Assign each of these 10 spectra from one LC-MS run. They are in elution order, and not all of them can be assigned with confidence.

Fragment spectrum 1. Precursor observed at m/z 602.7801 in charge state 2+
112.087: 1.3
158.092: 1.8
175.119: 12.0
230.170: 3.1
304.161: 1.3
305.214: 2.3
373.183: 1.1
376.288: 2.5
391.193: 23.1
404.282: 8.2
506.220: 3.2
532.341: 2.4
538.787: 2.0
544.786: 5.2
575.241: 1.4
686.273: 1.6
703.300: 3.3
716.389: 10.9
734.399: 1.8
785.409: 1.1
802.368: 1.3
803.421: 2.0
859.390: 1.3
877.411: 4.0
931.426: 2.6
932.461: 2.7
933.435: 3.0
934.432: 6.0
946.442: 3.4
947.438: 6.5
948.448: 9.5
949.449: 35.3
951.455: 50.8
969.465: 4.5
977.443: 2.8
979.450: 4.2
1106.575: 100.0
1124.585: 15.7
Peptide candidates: {"(tmtpro)-VQS(ph)DSER": "98%"}
Monoisotopic mass: 1203.5457 Da; Explained intensity: 23%; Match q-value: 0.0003; Species: Mus musculus; Stretches of unproven order: none
Ion assignments: 112.087 [imm R-NH3], 158.092 [y1-NH3], 175.119 [y1], 304.161 [y2], 305.214 [whole tag], 373.183 [y3-H2O], 376.288 [a1], 391.193 [y3], 404.282 [b1], 506.220 [y4], 532.341 [b2], 575.241 [y5-H3PO4], 703.300 [y6-H3PO4], 716.389 [b4-H3PO4], 803.421 [b5-H3PO4], 932.461 [b6-H3PO4]

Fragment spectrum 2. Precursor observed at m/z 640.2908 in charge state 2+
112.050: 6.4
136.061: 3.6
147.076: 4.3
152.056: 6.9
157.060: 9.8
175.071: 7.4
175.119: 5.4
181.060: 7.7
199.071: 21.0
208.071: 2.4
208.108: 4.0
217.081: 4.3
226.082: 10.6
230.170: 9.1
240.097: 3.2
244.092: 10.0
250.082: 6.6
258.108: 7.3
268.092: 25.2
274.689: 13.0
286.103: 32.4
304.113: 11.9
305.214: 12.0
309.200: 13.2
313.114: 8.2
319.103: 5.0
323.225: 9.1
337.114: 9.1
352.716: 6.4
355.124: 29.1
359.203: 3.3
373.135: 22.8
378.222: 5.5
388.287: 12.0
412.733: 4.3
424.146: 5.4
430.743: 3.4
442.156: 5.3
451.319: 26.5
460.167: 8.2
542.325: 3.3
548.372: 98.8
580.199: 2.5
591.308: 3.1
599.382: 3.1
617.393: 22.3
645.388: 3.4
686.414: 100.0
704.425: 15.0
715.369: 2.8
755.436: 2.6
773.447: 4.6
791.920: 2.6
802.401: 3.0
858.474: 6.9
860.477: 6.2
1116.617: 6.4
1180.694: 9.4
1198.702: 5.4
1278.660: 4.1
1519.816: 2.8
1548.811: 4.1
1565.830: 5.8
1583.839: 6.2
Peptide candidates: {"(ac)-SSSSSSS(ph)PK(tmtpro)": "99%"}
Monoisotopic mass: 1278.5665 Da; Explained intensity: 40%; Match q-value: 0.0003; Species: Mus musculus; Stretches of unproven order: S1-S2
Ion assignments: 199.071 [b2-H2O], 217.081 [b2], 286.103 [b3-H2O], 304.113 [b3], 305.214 [whole tag], 352.716 [y4-H3PO4 2+], 373.135 [b4-H2O], 451.319 [y1], 460.167 [b5-H2O], 548.372 [y2], 617.393 [y3-H3PO4], 704.425 [y4-H3PO4], 715.369 [y3], 802.401 [y4]

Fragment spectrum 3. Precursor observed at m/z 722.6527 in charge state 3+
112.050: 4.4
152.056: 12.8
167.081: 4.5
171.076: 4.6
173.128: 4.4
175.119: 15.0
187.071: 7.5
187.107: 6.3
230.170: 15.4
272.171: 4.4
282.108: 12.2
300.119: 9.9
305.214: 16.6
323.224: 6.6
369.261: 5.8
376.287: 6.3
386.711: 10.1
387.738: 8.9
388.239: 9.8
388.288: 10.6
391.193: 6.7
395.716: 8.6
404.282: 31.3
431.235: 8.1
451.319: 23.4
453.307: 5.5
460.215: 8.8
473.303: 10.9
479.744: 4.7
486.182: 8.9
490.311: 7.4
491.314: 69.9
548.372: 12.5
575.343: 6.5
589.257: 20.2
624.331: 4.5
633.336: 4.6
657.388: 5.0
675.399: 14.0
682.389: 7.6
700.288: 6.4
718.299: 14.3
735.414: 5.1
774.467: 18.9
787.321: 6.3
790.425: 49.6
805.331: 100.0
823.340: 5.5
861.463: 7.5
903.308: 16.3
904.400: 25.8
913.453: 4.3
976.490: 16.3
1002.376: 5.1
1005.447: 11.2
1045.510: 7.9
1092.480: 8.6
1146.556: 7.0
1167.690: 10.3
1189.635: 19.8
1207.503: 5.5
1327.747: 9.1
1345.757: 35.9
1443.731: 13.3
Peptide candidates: {"(tmtpro)-VSPSDADSTVSEES(ph)SER": "95%", "(tmtpro)-VSPSDADSTVSEESS(ph)ER": "5%"}
The peaks do not settle the modification site.
Monoisotopic mass: 2164.9334 Da; Explained intensity: 61%; Stretches of unproven order: P3-S4, S8-T9, S11-S14, S15-E16
Ion assignments under the best match: 175.119 [y1], 187.071 [internal-DA], 187.107 [internal-VS], 282.108 [internal-PSD-H2O], 300.119 [internal-PSD], 305.214 [whole tag], 376.287 [a1], 391.193 [y3], 404.282 [b1], 460.215 [y4-H3PO4], 473.303 [b2-H2O], 486.182 [internal-PSDAD], 491.314 [b2], 589.257 [y5-H3PO4], 657.388 [b4-H2O], 675.399 [b4], 718.299 [y6-H3PO4], 790.425 [b5], 805.331 [y7-H3PO4], 861.463 [b6], 903.308 [y7], 904.400 [y8-H3PO4], 976.490 [b7], 1002.376 [y8], 1005.447 [y9-H3PO4], 1045.510 [b8-H2O], 1092.480 [y10-H3PO4], 1146.556 [b9-H2O], 1207.503 [y11-H3PO4]

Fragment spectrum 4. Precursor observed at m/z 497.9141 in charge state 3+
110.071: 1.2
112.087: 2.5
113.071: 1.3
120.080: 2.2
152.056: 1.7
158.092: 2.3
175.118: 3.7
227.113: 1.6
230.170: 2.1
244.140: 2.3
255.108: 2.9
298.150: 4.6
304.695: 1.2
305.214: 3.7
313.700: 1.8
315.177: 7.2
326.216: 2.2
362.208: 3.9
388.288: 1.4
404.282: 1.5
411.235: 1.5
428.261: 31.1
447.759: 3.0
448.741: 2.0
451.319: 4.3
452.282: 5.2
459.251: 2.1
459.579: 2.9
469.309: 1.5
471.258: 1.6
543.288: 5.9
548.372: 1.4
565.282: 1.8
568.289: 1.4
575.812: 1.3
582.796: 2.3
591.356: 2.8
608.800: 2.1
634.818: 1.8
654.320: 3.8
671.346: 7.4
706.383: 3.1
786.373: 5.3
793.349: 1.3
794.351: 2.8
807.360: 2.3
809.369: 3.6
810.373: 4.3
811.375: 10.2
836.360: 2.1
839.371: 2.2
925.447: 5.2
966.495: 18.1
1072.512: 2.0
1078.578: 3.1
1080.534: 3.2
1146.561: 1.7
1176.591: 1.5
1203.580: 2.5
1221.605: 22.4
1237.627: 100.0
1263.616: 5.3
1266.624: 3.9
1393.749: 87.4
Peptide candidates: {"(tmtpro)-FRDQDLAS(ph)R": "99%"}
Monoisotopic mass: 1490.7203 Da; Explained intensity: 26%; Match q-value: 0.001; Species: Mus musculus; Stretches of unproven order: Q4-D5, L6-A7
Ion assignments: 112.087 [imm R-NH3], 120.080 [imm F], 158.092 [y1-NH3], 175.118 [y1], 244.140 [y2-H3PO4], 255.108 [y4-NH3 2+], 304.695 [b2 2+], 305.214 [whole tag], 315.177 [y3-H3PO4], 362.208 [b3 2+], 428.261 [y4-H3PO4], 452.282 [b1], 543.288 [y5-H3PO4], 575.812 [b7 2+], 591.356 [b2-NH3], 671.346 [y6-H3PO4], 706.383 [b3-NH3], 786.373 [y7-H3PO4], 966.495 [b5]

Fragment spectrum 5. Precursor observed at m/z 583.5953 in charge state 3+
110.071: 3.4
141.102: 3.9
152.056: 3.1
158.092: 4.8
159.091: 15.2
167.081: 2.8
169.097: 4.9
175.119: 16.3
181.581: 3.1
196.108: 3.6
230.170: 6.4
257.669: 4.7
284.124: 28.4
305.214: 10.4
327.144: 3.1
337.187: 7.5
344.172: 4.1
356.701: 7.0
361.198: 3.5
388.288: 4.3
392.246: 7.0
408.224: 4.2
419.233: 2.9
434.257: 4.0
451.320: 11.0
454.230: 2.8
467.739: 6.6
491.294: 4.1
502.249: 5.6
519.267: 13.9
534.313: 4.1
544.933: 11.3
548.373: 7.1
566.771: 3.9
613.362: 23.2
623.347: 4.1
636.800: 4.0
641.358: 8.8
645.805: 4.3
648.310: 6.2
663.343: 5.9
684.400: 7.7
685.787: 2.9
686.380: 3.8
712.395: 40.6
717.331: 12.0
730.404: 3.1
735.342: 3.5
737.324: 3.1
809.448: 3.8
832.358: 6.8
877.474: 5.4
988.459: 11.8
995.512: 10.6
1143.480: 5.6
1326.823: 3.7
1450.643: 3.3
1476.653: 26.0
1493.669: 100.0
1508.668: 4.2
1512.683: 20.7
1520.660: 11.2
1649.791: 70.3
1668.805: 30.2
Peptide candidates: {"(tmtpro)-WGDRDS(ph)EGTWR": "99%"}
Monoisotopic mass: 1747.7640 Da; Explained intensity: 20%; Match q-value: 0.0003; Species: Mus musculus; Stretches of unproven order: G2-D3, R4-D5, G8-T9
Ion assignments: 158.092 [y1-NH3], 159.091 [imm W], 175.119 [y1], 305.214 [whole tag], 344.172 [y2-NH3], 361.198 [y2], 467.739 [b5 2+], 491.294 [b1], 519.267 [y4], 566.771 [b7-H3PO4 2+], 645.805 [b9-H3PO4 2+], 648.310 [y5], 663.343 [b3], 685.787 [b9-H2O 2+], 717.331 [y6-H3PO4], 832.358 [y7-H3PO4], 988.459 [y8-H3PO4]

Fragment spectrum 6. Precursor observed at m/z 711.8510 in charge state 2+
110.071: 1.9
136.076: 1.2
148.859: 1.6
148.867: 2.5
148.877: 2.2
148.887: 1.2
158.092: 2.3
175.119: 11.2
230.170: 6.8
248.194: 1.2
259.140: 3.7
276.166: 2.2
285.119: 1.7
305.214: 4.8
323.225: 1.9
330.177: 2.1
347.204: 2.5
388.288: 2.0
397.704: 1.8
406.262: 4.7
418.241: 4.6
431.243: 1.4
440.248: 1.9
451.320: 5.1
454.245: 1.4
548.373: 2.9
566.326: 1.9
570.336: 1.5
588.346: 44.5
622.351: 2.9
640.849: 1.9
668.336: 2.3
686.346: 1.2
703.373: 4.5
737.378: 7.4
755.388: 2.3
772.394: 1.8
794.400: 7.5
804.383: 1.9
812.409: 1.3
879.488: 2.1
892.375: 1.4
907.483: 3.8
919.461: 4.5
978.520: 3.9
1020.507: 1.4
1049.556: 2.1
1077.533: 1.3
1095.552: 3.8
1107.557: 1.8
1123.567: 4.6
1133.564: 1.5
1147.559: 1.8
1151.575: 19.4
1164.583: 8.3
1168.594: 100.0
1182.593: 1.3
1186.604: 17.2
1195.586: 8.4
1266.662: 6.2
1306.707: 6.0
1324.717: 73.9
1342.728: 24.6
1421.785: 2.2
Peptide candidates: {"(tmtpro)-TFS(ph)DGLAATR": "99%"}
Monoisotopic mass: 1421.6877 Da; Explained intensity: 27%; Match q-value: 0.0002; Species: Mus musculus; Stretches of unproven order: F2-S3
Ion assignments: 158.092 [y1-NH3], 175.119 [y1], 259.140 [y2-NH3], 276.166 [y2], 305.214 [whole tag], 330.177 [y3-NH3], 347.204 [y3], 406.262 [b1], 418.241 [y4], 570.336 [y6-H2O], 588.346 [y6], 622.351 [b3-H3PO4], 686.346 [y7-NH3], 703.373 [y7], 737.378 [b4-H3PO4], 772.394 [y8-H3PO4], 794.400 [b5-H3PO4], 892.375 [b5], 907.483 [b6-H3PO4], 919.461 [y9-H3PO4], 978.520 [b7-H3PO4], 1049.556 [b8-H3PO4]

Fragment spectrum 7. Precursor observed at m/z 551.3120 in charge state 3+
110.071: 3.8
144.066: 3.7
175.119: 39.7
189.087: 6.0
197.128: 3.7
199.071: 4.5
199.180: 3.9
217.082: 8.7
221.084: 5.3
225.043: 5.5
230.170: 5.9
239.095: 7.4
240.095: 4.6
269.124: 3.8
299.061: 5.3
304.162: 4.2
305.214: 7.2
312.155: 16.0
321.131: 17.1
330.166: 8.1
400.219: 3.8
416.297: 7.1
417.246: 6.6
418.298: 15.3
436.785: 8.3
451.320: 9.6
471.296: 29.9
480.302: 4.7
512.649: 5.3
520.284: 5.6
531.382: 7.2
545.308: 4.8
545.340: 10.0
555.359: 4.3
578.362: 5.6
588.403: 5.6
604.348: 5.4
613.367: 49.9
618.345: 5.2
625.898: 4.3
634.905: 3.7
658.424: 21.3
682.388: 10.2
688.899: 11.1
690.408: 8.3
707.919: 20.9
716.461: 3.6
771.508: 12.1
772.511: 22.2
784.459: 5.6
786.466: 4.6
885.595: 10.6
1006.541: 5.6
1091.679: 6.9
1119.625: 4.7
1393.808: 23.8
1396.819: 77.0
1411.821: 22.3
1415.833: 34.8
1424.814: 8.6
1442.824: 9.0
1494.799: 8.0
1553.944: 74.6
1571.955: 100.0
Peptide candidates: {"(tmtpro)-LLGQRS(ph)PVLER": "99%"}
Monoisotopic mass: 1650.9143 Da; Explained intensity: 24%; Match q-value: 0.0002; Species: Mus musculus; Stretches of unproven order: P7-V8
Ion assignments: 175.119 [y1], 304.162 [y2], 305.214 [whole tag], 400.219 [y3-NH3], 417.246 [y3], 418.298 [b1], 436.785 [b5 2+], 471.296 [b6-H3PO4 2+], 520.284 [b6 2+], 531.382 [b2], 545.308 [precursor-H2O 3+], 588.403 [b3], 613.367 [y5], 618.345 [b8 2+], 625.898 [b9-H3PO4 2+], 682.388 [y6-H3PO4], 716.461 [b4]

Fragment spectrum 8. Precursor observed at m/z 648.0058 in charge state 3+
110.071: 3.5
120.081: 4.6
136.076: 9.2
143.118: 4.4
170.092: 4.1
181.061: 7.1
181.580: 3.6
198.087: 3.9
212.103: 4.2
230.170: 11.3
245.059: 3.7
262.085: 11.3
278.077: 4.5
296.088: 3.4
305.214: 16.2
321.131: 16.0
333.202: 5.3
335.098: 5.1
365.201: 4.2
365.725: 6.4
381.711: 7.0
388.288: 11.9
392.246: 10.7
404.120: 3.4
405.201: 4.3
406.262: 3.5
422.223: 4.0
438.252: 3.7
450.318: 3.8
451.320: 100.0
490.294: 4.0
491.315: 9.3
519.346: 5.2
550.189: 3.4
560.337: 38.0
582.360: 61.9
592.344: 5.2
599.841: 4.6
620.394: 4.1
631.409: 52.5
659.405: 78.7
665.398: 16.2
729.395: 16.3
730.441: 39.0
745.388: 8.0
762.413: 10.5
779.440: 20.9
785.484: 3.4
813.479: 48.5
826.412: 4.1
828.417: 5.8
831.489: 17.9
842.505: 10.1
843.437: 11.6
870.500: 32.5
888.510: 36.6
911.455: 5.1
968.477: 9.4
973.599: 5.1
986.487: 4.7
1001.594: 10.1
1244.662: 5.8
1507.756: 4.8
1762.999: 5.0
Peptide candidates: {"(tmtpro)-SVS(ph)VATGLNM(ox)MK(tmtpro)": "99%"}
Monoisotopic mass: 1940.9962 Da; Explained intensity: 61%; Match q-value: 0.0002; Species: Mus musculus; Stretches of unproven order: S3-A5, T6-G7
Ion assignments: 262.085 [internal-NM(ox)], 305.214 [whole tag], 333.202 [y3-CH4SO 2+], 365.201 [y3 2+], 392.246 [b1], 422.223 [y4 2+], 451.320 [y1], 491.315 [b2], 560.337 [b3-H3PO4], 582.360 [y2], 659.405 [b4-H3PO4], 665.398 [y3-CH4SO], 729.395 [y3], 730.441 [b5-H3PO4], 779.440 [y4-CH4SO], 826.412 [y4-NH3], 828.417 [b5], 831.489 [b6-H3PO4], 843.437 [y4], 888.510 [b7-H3PO4], 911.455 [b6-H2O], 968.477 [b7-H2O], 986.487 [b7], 1001.594 [b8-H3PO4]

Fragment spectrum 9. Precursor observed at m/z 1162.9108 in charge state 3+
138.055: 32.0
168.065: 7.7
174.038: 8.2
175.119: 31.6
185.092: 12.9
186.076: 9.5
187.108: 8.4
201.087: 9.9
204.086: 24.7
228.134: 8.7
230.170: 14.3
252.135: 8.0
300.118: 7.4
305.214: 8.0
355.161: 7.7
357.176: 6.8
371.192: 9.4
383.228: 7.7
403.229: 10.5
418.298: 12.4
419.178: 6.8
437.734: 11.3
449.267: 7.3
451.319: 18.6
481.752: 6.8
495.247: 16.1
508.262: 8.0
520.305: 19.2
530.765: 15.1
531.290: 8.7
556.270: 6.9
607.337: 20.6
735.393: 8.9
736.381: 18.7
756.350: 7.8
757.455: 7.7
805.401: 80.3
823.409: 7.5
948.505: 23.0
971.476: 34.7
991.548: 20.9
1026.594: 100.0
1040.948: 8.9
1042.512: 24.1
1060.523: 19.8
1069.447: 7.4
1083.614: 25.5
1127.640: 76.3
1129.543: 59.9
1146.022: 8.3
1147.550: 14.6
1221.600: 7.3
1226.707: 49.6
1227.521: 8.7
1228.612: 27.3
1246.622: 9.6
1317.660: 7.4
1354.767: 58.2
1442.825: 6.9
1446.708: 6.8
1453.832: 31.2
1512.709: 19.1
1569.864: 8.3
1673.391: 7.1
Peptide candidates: {"(tmtpro)-GSASES(ph)PSASVAEATTTDVQVTPTALLQLDR": "65%", "(tmtpro)-GSASESPS(ph)ASVAEATTTDVQVTPTALLQLDR": "35%"}
The peaks do not settle the modification site.
Species: Mus musculus
Ion assignments under the best match: 175.119 [y1], 185.092 [internal-PS], 187.108 [internal-SV], 201.087 [internal-AE], 228.134 [internal-VQ], 305.214 [whole tag], 357.176 [internal-QLD], 371.192 [internal-VAEA], 383.228 [internal-PTAL], 403.229 [y3], 419.178 [internal-TTTD], 449.267 [b2], 520.305 [b3], 531.290 [y4], 607.337 [b4], 736.381 [b5], 757.455 [y6], 805.401 [b6-H3PO4], 1026.594 [y9], 1060.523 [b9-H3PO4], 1069.447 [b8-H2O], 1127.640 [y10], 1147.550 [b10-H3PO4], 1226.707 [y11], 1227.521 [b10-H2O], 1246.622 [b11-H3PO4], 1317.660 [b12-H3PO4], 1354.767 [y12], 1446.708 [b13-H3PO4], 1453.832 [y13]

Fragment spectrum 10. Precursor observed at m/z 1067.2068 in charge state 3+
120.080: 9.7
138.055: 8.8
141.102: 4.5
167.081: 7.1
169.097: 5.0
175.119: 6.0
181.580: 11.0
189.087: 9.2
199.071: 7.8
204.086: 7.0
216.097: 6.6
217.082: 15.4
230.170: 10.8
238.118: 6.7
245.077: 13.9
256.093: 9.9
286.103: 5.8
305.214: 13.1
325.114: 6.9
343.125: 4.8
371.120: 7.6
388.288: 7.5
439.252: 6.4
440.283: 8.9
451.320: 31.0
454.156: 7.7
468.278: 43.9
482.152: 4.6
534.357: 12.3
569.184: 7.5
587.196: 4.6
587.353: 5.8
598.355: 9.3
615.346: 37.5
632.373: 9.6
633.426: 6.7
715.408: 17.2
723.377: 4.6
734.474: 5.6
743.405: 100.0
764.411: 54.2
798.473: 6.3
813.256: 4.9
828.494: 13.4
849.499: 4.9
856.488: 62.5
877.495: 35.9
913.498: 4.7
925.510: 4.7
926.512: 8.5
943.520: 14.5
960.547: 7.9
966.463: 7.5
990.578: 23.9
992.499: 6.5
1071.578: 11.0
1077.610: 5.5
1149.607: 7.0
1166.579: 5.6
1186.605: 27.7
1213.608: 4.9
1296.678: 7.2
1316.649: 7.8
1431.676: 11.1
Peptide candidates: {"(tmtpro)-GSSLDILSSLNS(ph)PALFGDQDTVM(ox)K(tmtpro)": "50%", "(tmtpro)-GSSLDILSS(ph)LNSPALFGDQDTVM(ox)K(tmtpro)": "35%"}
The peaks do not settle the modification site.
Species: Mus musculus
Ion assignments under the best match: 120.080 [imm F], 305.214 [whole tag], 451.320 [y1], 534.357 [y2-CH4SO], 598.355 [y2], 633.426 [y3-CH4SO], 734.474 [y4-CH4SO], 764.411 [b5], 798.473 [y4], 849.499 [a6], 877.495 [b6], 913.498 [y5], 990.578 [b7], 1077.610 [b8], 1149.607 [y8-CH4SO], 1213.608 [y8], 1296.678 [y9-CH4SO]

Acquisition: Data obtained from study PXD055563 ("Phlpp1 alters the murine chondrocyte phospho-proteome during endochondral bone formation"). Biological source: Mus musculus. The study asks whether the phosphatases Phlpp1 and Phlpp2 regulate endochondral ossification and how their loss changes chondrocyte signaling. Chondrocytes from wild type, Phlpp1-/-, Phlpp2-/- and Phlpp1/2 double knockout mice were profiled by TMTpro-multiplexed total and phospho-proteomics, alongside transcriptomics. The sample: material: chondrocytes; extract: phosphopeptide enriched (Fe-NTA); fraction: 04. Peptides were produced with trypsin as the protease. Instrument | Orbitrap Fusion Lumos.